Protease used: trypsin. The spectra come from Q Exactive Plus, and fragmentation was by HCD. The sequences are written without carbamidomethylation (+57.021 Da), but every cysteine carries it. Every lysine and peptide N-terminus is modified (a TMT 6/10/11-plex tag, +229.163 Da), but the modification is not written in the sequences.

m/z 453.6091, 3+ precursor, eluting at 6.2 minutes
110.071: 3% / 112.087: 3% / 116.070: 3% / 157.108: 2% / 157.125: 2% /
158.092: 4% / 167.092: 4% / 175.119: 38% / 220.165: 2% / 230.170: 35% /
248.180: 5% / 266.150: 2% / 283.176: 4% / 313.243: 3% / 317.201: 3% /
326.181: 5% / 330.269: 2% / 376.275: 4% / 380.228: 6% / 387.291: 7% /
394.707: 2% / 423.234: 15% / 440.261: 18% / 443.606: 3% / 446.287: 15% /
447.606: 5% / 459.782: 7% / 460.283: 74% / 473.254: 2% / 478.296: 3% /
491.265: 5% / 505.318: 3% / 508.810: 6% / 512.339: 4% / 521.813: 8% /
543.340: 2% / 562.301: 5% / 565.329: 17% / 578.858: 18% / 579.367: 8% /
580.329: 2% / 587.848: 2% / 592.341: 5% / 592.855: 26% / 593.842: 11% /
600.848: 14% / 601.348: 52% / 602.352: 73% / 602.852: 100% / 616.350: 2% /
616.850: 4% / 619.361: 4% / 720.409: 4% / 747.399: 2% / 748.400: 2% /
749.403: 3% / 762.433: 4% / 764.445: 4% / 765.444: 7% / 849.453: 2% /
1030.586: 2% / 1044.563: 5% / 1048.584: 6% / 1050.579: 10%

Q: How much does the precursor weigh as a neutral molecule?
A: The value is 1357.805 Da, the product of (m/z − 1.00728) and 3.

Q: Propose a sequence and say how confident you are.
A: SSSAKPPAR
Confidence: 0.99

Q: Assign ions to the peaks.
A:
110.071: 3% [unassigned] / 112.087: 3% [imm(R-NH3)] / 116.070: 3% [unassigned] / 157.108: 2% [y1-H2O] / 157.125: 2% [unassigned] /
158.092: 4% [y1-NH3] / 167.092: 4% [unassigned] / 175.119: 38% [y1] / 220.165: 2% [unassigned] / 230.170: 35% [tag ion] /
248.180: 5% [unassigned] / 266.150: 2% [int(PPA)] / 283.176: 4% [unassigned] / 313.243: 3% [unassigned] / 317.201: 3% [b1] /
326.181: 5% [y3-NH3] / 330.269: 2% [unassigned] / 376.275: 4% [unassigned] / 380.228: 6% [unassigned] / 387.291: 7% [unassigned] /
394.707: 2% [unassigned] / 423.234: 15% [y4-NH3] / 440.261: 18% [y4] / 443.606: 3% [unassigned] / 446.287: 15% [unassigned] /
447.606: 5% [precursor-H2O+++] / 459.782: 7% [unassigned] / 460.283: 74% [b5++] / 473.254: 2% [b3-H2O] / 478.296: 3% [y7++] /
491.265: 5% [b3] / 505.318: 3% [unassigned] / 508.810: 6% [b6++] / 512.339: 4% [unassigned] / 521.813: 8% [y8++] /
543.340: 2% [unassigned] / 562.301: 5% [b4] / 565.329: 17% [unassigned] / 578.858: 18% [unassigned] / 579.367: 8% [unassigned] /
580.329: 2% [unassigned] / 587.848: 2% [unassigned] / 592.341: 5% [unassigned] / 592.855: 26% [b8++] / 593.842: 11% [unassigned] /
600.848: 14% [unassigned] / 601.348: 52% [unassigned] / 602.352: 73% [unassigned] / 602.852: 100% [unassigned] / 616.350: 2% [unassigned] /
616.850: 4% [unassigned] / 619.361: 4% [unassigned] / 720.409: 4% [unassigned] / 747.399: 2% [unassigned] / 748.400: 2% [unassigned] /
749.403: 3% [unassigned] / 762.433: 4% [unassigned] / 764.445: 4% [unassigned] / 765.444: 7% [unassigned] / 849.453: 2% [unassigned] /
1030.586: 2% [unassigned] / 1044.563: 5% [unassigned] / 1048.584: 6% [unassigned] / 1050.579: 10% [unassigned]

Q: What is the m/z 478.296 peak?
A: m/z 478.296 is y7++: the last 7 residues (SAKPPAR), charge 2+.

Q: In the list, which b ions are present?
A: b1, b3, b4, b5, b6 and b8.

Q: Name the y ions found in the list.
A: y1, y4, y7 and y8.